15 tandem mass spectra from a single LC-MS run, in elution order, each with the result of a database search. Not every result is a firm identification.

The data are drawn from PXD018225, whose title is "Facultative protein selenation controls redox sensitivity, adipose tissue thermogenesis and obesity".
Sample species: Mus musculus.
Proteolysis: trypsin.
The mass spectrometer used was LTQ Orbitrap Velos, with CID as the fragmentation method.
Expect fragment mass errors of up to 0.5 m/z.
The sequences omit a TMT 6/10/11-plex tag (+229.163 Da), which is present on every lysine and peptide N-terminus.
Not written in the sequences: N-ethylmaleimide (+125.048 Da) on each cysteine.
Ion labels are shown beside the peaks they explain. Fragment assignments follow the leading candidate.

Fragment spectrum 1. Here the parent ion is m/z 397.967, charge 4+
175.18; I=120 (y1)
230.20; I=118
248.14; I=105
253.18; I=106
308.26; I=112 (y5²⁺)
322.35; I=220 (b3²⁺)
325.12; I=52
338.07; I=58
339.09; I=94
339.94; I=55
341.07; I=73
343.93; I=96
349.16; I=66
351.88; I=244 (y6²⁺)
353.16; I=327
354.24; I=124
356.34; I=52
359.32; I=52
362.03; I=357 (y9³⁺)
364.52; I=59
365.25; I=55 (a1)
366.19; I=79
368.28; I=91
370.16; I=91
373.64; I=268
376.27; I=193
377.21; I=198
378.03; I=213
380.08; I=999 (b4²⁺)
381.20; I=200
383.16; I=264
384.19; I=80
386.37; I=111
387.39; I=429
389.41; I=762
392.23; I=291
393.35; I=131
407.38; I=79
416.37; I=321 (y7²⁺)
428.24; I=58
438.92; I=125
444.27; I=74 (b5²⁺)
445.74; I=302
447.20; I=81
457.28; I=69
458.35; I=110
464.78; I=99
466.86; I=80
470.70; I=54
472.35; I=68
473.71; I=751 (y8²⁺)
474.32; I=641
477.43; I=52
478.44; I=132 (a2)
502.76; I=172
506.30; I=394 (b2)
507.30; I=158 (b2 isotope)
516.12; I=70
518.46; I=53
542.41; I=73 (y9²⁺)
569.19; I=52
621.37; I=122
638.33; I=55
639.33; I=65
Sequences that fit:
1. YLHDESGLNRR [95%]
Chemical formula: C65[13C]4H110N21[15N]O21 | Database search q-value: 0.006

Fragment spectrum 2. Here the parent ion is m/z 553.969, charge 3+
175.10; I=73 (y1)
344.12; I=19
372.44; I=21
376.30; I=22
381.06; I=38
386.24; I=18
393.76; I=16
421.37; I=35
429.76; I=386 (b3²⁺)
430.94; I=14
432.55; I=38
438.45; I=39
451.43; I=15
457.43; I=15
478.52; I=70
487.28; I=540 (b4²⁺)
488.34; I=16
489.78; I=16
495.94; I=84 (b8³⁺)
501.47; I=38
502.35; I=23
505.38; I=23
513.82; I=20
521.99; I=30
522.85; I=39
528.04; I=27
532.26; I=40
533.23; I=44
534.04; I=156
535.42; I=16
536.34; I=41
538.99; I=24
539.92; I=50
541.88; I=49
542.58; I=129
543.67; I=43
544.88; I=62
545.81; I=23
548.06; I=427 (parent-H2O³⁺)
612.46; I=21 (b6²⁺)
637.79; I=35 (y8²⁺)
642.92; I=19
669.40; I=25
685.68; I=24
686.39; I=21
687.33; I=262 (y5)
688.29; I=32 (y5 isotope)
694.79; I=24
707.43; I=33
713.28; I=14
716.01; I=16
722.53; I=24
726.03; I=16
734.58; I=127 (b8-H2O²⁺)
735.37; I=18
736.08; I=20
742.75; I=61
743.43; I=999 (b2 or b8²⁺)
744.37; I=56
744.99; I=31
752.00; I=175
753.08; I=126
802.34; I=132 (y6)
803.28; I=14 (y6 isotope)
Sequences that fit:
1. RKDDSYFDR [98%]
Chemical formula: C67[13C]8H116N18[15N]2O22 | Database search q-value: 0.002

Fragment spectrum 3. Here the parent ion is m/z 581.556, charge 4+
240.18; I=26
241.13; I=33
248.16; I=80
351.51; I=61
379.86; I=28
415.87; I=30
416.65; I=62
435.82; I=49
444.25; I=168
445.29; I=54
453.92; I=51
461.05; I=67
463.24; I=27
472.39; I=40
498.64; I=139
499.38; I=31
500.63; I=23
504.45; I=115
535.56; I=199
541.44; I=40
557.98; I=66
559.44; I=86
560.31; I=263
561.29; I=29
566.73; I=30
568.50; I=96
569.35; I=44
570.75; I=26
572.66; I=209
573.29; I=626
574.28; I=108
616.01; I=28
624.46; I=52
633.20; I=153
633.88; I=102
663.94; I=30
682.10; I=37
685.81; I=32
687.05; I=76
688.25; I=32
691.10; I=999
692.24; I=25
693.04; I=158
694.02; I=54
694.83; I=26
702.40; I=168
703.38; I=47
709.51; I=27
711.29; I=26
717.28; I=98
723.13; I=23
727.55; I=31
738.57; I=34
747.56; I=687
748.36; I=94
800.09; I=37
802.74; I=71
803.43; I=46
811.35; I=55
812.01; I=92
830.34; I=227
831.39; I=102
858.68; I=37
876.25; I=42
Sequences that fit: unidentified

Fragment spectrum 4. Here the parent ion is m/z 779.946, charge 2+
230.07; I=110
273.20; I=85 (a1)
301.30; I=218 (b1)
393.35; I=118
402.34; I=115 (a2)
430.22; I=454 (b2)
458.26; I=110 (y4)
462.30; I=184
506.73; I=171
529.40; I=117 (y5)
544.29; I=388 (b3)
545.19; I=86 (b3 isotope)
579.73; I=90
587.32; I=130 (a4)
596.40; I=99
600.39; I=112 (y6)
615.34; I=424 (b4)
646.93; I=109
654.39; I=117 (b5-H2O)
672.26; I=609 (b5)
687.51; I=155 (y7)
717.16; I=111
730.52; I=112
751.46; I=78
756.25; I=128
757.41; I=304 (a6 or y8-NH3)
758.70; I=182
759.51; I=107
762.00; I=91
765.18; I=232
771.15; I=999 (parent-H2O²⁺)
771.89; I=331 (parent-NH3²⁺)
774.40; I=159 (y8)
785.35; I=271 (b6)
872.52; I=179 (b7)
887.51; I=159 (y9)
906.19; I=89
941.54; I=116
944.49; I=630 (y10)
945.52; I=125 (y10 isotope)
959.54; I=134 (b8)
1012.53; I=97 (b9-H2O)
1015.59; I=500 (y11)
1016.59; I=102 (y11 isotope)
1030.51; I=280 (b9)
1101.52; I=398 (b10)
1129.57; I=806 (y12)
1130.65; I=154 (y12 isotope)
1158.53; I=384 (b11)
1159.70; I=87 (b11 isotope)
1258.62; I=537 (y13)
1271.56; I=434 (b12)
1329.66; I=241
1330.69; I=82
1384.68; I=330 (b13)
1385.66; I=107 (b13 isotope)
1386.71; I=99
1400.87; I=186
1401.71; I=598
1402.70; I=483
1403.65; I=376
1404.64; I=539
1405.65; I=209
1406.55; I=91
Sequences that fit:
1. AENAGLSSAAGLLR [99%]
Chemical formula: C63[13C]4H116N19[15N]O22 | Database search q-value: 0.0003

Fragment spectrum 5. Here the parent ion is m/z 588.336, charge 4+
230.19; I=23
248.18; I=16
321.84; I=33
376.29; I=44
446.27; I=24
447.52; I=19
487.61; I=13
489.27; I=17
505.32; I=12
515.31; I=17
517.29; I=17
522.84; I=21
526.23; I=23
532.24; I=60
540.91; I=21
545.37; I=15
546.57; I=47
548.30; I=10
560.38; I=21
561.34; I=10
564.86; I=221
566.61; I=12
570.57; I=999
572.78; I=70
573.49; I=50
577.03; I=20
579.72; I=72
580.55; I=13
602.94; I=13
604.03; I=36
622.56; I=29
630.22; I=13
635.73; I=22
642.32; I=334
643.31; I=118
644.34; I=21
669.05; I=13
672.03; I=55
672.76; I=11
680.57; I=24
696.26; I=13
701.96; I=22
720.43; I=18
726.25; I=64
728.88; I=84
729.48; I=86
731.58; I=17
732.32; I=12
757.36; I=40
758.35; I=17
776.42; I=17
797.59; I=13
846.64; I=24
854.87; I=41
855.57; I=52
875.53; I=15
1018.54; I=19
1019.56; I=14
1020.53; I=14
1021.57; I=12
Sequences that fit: not identified

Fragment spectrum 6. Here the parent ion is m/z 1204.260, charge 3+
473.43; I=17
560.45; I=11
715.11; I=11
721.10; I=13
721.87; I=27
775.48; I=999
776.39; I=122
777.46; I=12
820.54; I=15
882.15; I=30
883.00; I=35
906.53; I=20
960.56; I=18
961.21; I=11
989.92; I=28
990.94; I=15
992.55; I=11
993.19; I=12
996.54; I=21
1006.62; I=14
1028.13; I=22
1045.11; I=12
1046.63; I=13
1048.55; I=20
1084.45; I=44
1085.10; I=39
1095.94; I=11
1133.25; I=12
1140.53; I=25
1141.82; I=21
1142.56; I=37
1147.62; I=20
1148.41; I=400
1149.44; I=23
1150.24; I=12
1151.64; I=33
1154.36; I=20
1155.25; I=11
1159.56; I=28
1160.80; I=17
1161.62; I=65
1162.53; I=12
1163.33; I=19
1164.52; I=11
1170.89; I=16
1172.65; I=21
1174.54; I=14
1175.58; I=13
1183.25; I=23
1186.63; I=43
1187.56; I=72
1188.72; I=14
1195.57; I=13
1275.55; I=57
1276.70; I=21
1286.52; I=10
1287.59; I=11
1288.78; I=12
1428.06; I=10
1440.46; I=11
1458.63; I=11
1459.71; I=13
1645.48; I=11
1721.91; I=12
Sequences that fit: not identified

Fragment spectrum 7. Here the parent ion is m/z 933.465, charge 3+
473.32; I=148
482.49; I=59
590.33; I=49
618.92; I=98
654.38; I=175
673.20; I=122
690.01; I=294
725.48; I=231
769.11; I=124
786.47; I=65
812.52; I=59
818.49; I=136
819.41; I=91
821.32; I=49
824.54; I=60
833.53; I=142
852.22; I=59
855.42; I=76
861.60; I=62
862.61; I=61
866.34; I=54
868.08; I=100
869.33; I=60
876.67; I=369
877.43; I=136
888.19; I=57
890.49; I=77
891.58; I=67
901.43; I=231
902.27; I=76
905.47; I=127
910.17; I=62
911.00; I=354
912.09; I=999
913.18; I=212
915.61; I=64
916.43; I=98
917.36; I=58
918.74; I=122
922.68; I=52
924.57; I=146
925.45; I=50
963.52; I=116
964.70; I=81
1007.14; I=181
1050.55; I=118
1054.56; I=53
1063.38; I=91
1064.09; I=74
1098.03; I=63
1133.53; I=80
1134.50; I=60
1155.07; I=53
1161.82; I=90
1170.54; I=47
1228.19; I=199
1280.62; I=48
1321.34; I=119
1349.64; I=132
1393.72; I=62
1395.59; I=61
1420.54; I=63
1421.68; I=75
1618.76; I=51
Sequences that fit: not identified

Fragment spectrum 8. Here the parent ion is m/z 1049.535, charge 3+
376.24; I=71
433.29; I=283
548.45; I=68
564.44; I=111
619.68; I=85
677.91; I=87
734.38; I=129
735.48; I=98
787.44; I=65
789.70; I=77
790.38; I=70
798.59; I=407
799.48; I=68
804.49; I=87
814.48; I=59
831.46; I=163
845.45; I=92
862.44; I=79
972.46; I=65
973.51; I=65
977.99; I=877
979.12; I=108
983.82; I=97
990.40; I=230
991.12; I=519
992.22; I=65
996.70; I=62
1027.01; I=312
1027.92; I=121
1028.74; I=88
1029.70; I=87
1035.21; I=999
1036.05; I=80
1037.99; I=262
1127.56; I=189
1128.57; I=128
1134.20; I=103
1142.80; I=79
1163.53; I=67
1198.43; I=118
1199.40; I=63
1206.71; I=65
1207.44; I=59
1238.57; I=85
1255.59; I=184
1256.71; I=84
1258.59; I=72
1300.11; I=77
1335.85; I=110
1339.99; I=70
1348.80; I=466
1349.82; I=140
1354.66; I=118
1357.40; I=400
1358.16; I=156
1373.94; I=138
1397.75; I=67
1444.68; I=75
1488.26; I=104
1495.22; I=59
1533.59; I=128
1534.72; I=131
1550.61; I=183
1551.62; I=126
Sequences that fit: no peptide assigned

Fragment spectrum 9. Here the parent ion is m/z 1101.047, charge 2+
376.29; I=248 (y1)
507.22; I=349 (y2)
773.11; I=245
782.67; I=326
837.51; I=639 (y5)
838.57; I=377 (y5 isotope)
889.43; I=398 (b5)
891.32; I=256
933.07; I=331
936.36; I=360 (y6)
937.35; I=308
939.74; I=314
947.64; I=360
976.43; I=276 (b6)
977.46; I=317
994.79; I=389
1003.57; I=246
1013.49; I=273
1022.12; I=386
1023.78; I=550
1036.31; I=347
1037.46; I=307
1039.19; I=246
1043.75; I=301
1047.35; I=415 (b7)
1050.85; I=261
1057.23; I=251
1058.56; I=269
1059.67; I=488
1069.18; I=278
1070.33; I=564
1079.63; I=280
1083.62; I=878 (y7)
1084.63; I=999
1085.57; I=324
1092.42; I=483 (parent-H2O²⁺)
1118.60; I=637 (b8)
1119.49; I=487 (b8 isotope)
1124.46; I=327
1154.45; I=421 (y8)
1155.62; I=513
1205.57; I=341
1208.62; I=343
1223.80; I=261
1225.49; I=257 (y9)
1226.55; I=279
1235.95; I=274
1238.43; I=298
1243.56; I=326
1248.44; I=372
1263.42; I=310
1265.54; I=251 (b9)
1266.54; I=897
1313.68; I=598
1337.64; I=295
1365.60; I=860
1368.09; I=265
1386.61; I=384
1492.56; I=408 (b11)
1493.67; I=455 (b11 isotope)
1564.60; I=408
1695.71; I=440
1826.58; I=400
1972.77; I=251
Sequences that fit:
1. SCTNESAAFVQAMMK [99%]
Chemical formula: C88[13C]8H155N21[15N]2O29S3 | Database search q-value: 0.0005

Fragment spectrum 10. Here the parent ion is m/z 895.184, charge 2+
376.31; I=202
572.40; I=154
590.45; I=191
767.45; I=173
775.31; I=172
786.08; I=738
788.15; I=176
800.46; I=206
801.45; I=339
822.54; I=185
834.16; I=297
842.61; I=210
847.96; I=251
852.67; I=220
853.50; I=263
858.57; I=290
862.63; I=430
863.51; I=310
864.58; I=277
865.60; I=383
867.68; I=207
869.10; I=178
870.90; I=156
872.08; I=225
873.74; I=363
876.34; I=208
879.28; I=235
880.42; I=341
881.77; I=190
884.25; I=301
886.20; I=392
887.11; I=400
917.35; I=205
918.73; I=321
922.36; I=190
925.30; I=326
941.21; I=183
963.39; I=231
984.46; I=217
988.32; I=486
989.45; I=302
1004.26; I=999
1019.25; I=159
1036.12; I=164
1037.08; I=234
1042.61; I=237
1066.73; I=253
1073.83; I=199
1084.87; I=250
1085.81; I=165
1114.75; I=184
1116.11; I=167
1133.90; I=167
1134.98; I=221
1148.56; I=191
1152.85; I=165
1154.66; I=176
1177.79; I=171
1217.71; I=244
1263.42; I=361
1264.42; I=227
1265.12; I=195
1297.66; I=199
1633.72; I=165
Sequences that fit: none found

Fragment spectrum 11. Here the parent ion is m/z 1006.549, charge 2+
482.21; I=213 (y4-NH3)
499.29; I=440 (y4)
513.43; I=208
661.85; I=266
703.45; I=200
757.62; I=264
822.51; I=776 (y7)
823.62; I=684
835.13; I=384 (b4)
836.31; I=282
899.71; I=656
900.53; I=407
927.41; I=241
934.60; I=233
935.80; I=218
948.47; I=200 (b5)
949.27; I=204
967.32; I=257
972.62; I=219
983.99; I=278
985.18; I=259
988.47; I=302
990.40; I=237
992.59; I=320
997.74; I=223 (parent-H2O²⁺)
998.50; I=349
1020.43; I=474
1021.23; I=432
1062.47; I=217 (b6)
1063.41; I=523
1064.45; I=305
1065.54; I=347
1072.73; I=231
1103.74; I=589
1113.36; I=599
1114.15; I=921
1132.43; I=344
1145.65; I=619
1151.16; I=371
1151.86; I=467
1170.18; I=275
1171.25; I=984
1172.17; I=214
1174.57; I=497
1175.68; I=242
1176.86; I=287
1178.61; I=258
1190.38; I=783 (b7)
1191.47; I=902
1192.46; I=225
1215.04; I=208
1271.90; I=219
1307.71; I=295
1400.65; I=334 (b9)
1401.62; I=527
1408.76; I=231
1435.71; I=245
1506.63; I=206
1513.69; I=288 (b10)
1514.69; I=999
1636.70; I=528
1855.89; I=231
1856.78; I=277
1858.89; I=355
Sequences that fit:
1. FCTELNQPILPNIR [90%]
Chemical formula: C88[13C]4H147N22[15N]O25S | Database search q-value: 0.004

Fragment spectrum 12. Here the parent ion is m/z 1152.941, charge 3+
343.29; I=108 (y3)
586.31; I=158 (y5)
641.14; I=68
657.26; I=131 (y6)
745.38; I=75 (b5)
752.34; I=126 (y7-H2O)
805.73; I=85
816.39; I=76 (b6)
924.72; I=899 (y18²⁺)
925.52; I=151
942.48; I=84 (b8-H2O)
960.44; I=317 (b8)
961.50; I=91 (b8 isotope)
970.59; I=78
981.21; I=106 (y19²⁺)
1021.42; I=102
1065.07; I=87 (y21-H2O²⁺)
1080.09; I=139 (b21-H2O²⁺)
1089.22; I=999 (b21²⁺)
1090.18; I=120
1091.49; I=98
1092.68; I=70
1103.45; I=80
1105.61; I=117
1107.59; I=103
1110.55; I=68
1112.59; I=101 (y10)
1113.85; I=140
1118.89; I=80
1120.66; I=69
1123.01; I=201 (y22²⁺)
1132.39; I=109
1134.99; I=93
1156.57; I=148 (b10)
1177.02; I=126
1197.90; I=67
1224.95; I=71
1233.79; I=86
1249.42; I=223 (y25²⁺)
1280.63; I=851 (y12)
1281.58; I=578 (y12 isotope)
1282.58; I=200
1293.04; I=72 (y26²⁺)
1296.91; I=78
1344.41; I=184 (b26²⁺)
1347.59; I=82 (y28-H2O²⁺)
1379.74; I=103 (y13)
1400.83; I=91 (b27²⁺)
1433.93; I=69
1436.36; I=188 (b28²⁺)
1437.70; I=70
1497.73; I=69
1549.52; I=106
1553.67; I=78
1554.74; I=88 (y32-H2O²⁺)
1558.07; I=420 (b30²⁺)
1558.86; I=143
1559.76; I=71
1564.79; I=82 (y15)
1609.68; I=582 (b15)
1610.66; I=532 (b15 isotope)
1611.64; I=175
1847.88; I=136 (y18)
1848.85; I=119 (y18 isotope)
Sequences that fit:
1. TLDGEAGSPVGPDALPADGQVPATQLLAGWPAR [90%]
Chemical formula: C150[13C]4H243N40[15N]O49 | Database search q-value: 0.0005

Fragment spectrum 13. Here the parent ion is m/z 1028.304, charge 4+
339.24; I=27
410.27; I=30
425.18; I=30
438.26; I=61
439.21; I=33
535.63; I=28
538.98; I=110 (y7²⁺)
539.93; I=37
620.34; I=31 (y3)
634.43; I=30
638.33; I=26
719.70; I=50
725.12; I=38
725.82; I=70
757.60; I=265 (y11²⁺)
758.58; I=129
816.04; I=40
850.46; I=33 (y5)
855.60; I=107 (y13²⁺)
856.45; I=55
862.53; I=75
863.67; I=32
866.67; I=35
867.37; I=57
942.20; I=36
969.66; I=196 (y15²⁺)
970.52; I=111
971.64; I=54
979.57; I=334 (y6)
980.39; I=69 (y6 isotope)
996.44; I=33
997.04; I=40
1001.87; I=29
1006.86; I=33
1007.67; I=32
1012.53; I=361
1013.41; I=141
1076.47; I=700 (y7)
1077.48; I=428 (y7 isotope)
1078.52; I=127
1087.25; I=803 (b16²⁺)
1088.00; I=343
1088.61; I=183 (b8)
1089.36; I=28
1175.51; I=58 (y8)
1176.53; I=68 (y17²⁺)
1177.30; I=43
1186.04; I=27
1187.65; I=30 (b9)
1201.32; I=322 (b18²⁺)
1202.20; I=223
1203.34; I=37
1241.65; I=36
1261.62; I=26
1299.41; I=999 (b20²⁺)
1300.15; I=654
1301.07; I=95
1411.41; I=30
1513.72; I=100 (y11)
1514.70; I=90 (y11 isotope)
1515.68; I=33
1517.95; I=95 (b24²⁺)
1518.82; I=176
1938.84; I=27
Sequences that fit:
1. AASAFFTYVSLNQEGKPMPVPQLVPETEDEK [90%]
Chemical formula: C178[13C]12H296N39[15N]3O56S | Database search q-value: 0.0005

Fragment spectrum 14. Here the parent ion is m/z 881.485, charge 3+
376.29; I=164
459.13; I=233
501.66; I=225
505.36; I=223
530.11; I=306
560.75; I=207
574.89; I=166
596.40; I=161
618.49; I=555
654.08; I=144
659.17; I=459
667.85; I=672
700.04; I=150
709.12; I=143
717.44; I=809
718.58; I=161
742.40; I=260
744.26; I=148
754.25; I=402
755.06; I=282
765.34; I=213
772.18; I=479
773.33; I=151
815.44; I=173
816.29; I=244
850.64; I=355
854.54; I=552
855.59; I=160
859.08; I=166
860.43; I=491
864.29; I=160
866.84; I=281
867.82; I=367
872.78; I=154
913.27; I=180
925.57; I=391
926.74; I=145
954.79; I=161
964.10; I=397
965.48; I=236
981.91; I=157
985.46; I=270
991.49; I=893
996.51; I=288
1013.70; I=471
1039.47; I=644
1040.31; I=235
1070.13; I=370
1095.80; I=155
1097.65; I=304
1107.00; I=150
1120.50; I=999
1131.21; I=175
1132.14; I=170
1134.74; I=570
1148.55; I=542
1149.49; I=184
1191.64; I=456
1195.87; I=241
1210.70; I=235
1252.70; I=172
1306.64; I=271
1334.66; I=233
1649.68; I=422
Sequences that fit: unidentified

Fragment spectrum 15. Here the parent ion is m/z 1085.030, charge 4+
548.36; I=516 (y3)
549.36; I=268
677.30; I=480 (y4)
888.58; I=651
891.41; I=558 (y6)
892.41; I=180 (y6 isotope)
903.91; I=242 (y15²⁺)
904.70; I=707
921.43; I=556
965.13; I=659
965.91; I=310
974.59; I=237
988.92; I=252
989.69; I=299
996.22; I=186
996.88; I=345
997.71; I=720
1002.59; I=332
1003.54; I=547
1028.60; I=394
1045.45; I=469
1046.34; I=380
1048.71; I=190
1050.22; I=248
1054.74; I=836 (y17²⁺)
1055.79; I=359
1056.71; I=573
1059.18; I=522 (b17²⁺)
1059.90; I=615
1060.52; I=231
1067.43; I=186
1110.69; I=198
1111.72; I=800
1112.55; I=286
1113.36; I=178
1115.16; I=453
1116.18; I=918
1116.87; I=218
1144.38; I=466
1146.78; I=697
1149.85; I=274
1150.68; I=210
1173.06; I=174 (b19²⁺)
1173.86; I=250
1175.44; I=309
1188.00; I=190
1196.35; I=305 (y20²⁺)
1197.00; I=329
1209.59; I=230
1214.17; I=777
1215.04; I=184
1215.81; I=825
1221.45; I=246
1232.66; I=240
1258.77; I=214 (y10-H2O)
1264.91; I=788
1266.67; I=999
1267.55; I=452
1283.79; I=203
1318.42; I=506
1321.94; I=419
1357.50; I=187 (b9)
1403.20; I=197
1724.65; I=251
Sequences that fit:
1. QAIDDDCNQTGQMTAGLLDWPQGTFASQVTLEGDK [90%]
Chemical formula: C180[13C]8H292N46[15N]2O65S2 | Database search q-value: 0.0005